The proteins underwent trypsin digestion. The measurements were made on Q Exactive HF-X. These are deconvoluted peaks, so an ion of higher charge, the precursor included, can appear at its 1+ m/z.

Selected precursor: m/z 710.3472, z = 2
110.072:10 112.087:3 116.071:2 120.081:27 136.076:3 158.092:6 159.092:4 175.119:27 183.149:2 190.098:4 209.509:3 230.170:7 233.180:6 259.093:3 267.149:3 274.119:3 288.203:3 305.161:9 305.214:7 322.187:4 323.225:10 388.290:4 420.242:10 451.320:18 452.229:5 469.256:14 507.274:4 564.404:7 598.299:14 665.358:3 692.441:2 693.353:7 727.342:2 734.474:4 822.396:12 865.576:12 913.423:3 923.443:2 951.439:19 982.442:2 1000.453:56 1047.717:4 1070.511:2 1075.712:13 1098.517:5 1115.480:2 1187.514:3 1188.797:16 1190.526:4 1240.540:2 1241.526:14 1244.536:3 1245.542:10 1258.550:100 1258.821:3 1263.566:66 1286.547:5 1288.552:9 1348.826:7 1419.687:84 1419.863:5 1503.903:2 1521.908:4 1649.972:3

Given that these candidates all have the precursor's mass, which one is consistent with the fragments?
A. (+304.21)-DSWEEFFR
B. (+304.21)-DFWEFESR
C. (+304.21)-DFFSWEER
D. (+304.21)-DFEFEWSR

The answer is A, (+304.21)-DSWEEFFR.

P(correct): 99%
Labelled peaks:
| m/z | ion |
|---|---|
| 112.09 | imm(R-NH3) |
| 120.08 | imm(F) |
| 158.09 | y1-NH3 |
| 159.09 | imm(W) |
| 175.12 | y1 |
| 305.16 | y2-NH3 |
| 305.21 | intact tag |
| 322.19 | y2 |
| 420.24 | b1 |
| 452.23 | y3-NH3 |
| 469.26 | y3 |
| 507.27 | b2 |
| 598.30 | y4 |
| 665.36 | a3 |
| 693.35 | b3 |
| 727.34 | y5 |
| 822.40 | b4 |
| 913.42 | y6 |
| 923.44 | a5 |
| 951.44 | b5 |
| 982.44 | y7-H2O |
| 1000.45 | y7 |
| 1070.51 | a6 |
| 1098.52 | b6 |
| 1419.69 | prec |